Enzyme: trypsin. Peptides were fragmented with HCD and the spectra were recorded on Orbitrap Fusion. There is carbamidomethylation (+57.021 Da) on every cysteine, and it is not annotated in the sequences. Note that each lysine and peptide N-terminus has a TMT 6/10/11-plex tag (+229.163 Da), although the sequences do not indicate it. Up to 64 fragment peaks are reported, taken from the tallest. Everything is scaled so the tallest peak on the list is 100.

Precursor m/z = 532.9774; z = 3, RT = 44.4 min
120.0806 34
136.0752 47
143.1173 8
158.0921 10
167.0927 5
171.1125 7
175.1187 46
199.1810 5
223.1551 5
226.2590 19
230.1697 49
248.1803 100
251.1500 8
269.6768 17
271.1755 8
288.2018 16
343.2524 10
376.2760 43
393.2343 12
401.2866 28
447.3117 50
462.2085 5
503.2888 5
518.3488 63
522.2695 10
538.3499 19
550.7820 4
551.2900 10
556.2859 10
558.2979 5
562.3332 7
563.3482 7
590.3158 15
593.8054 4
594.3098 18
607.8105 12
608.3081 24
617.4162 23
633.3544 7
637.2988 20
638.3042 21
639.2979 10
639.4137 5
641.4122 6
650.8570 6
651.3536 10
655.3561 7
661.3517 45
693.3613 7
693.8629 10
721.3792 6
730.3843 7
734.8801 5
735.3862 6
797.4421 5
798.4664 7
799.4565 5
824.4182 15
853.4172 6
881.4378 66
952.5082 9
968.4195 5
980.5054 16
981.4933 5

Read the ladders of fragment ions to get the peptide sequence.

Precursor m/z = 532.9774, charge = 3+, neutral mass = 1595.910 Da.

y series, C-terminal end first, starting from the mass of water plus a proton (19.018):
y1 376.2760: +357.2582 = K(+229.16)
y2 447.3117: +71.0357 = A
y3 518.3488: +71.0371 = A
y4 617.4162: +99.0674 = V
From the final y ion to the whole peptide (MH+): 979.50 = an open gap

b series | from N-terminus | start H+ (1.007):
b1 343.2524: +342.2451 = L/I with the terminal +229.16
b2 503.2888: +160.0364 = C(+57.02)
b3 590.3158: +87.0270 = S
b4 661.3517: +71.0359 = A
b5 824.4182: +163.0665 = Y
b6 881.4378: +57.0196 = G
b7 980.5054: +99.0676 = V

The matched sequence, LCSAYGVVAAK, has a theoretical mass of 1595.911 Da. These steps cannot tell L from I.

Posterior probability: 99%
Ions assigned:
y(1): 376.2760
y(2): 447.3117
y(3): 518.3488
y(4): 617.4162
b(1): 343.2524
b(2): 503.2888
b(3): 590.3158
b(4): 661.3517
b(5): 824.4182
b(6): 881.4378
b(7): 980.5054
a(4): 633.3544
a(7): 952.5082
immonium Y: 136.0752
whole tag: 230.1697